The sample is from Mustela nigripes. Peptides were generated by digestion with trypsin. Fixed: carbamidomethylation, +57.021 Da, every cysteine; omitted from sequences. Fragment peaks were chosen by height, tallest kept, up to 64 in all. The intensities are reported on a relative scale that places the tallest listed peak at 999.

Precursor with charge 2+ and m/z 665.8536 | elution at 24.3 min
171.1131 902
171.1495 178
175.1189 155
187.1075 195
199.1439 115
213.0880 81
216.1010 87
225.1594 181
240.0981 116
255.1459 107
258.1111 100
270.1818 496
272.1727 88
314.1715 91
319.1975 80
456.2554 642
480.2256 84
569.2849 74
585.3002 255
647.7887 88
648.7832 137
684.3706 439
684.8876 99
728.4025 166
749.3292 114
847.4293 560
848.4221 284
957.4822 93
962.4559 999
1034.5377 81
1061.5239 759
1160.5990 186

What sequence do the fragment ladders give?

Precursor at m/z 665.8536 and 2+, hence neutral mass 1329.693 Da.

y-ion series, C-terminus onward, starting at 19.018 (water plus a proton):
y1 175.1189: +156.1011 = R
y2 272.1727: +97.0538 = P
y4 456.2554: +184.0827 = a gap, perhaps P + S
y5 585.3002: +129.0448 = E
y6 684.3706: +99.0704 = V
y7 847.4293: +163.0587 = Y
y8 962.4559: +115.0266 = D
y9 1061.5239: +99.0680 = V
y10 1160.5990: +99.0751 = V
Interval from the last y ion to the full peptide (MH+): 170.10 = a gap, perhaps A + V, or G + L/I

b ions read from the N-terminal end; the starting point is a proton (1.007):
b2 171.1131: +170.1058 = a gap, perhaps A + V, or G + L/I
b3 270.1818: +99.0687 = V

What the steps support is [170.1058 Da]VVDYVE[184.0827 Da]PR; they leave the rest open.

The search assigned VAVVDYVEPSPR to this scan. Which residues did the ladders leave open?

170.1058: VA, 170.106 by calculation
184.0827: PS, 184.085 by calculation
Peptide mass: 1329.693 Da (calculated).

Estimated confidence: 0.99
Fragment assignments: 175.1189: y1; 272.1727: y2; 456.2554: y4; 585.3002: y5; 684.3706: y6; 847.4293: y7; 962.4559: y8; 1061.5239: y9; 1160.5990: y10; 171.1131: b2; 270.1818: b3; 255.1459: y2-NH3; 728.4025: b7-H2O; 171.1495: int. VV-CO; 199.1439: int. VV; 314.1715: int. VVD